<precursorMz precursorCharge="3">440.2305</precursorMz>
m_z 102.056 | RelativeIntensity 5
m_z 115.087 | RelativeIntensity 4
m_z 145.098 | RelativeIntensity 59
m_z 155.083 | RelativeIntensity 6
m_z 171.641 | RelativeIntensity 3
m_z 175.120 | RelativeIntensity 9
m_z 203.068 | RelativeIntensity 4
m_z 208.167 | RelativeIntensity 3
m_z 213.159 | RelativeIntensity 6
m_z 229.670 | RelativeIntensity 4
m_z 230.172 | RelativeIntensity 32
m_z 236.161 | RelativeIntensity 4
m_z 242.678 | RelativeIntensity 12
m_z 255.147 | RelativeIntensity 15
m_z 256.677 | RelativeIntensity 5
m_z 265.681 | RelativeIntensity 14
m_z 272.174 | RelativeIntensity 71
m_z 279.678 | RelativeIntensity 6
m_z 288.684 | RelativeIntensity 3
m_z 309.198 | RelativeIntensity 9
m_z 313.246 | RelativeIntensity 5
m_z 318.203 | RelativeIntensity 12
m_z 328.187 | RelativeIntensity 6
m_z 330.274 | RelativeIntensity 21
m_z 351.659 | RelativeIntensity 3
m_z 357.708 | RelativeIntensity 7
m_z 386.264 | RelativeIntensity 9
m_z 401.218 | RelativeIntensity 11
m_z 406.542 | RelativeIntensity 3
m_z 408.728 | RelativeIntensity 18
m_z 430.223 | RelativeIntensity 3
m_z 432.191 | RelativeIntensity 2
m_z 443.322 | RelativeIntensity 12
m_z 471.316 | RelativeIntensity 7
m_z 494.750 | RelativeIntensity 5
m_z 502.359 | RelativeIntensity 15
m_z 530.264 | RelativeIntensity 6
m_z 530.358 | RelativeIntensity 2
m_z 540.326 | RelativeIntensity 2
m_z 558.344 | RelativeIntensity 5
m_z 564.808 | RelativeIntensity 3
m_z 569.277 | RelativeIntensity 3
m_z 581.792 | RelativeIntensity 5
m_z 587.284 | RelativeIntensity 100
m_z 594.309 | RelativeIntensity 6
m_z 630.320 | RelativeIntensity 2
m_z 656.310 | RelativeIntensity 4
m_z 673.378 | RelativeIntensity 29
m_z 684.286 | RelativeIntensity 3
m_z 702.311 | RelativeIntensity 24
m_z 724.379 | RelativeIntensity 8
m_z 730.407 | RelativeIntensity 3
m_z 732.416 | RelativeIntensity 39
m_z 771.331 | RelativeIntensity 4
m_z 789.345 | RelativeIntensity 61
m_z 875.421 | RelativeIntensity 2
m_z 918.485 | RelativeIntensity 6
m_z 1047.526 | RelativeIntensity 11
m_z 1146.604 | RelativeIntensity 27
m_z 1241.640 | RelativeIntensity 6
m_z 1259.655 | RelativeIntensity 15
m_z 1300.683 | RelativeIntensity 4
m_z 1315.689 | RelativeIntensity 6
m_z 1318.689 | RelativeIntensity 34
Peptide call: (+229.16)-TK(+72.02)SNGEEPR
ID confidence: fair
Precursor neutral mass: 1317.670 Da
Fragment annotation:
immonium E: 102.06
y1: 175.12
intact tag: 230.17
y2-17: 255.15
y2: 272.17
b4-18^2: 357.71
y3: 401.22
y4: 530.26
y5-18: 569.28
y5: 587.28
b4: 732.42
y7-17: 771.33
b6: 918.49
b7: 1047.53
parent: 1318.69

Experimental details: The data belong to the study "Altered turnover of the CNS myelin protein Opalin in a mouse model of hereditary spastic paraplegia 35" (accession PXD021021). The biological material was derived from Mus musculus. The sample: material: brain myelin; mixed conditions: wild type and FA2H knockout at 6, 13 and 17 months. The sample was digested using trypsin. Acquisition was done on LTQ Orbitrap Velos. Multiply charged fragments may be listed at their singly charged m/z, since the data were charge-deconvoluted.